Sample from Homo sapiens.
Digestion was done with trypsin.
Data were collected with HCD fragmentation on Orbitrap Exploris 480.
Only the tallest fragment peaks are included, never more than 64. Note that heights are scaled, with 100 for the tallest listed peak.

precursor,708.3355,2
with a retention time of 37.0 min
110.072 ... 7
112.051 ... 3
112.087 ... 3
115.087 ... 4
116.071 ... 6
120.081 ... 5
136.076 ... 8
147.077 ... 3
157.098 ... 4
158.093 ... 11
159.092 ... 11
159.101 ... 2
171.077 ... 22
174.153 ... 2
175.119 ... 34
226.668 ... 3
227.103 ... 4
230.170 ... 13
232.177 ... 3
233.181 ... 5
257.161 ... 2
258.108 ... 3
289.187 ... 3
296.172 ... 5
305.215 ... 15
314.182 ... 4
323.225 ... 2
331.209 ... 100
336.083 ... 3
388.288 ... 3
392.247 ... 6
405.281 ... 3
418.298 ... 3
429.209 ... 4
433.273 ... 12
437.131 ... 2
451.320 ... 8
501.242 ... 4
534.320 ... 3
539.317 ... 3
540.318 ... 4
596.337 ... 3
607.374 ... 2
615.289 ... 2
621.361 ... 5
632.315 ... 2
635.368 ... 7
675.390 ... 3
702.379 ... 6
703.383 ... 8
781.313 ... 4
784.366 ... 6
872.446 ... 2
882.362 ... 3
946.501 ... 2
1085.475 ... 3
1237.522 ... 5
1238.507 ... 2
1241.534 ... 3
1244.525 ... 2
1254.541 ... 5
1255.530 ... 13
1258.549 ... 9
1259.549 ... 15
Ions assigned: y1 +R = 175.12, y3 +GV = 331.21, y5 +WD = 632.32, y6 +C[Methylthio] = 781.31, y7 +T = 882.36, b1 +[TMTpro]-Q = 433.27, b2 +T = 534.32, b3 +T = 635.37, b4 +C[Methylthio] = 784.37, b6 +WD = 1085.48, y1-NH3 = 158.09, y2-NH3 = 257.16, y3-NH3 = 314.18, y4-NH3 = 429.21, y5-NH3 = 615.29, a1 = 405.28, a3 = 607.37, internal GV = 157.10, internal C[Methylthio]W = 336.08, internal TC[Methylthio]W = 437.13, imm. R-NH3 = 112.09, imm. W = 159.09, whole tag = 305.22
Proposed sequence: [TMTpro]-QTTC[Methylthio]WDGVR - 99%
Elemental formula: C53[13C]7H95N15[15N]2O18S2 | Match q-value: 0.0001 | Protein: Thymocyte nuclear protein 1 (THYN1, Q9P016) | Residues: 86-94 | Measured neutral mass: 1414.656 Da | Order taken from the database: W5-D6, G7-V8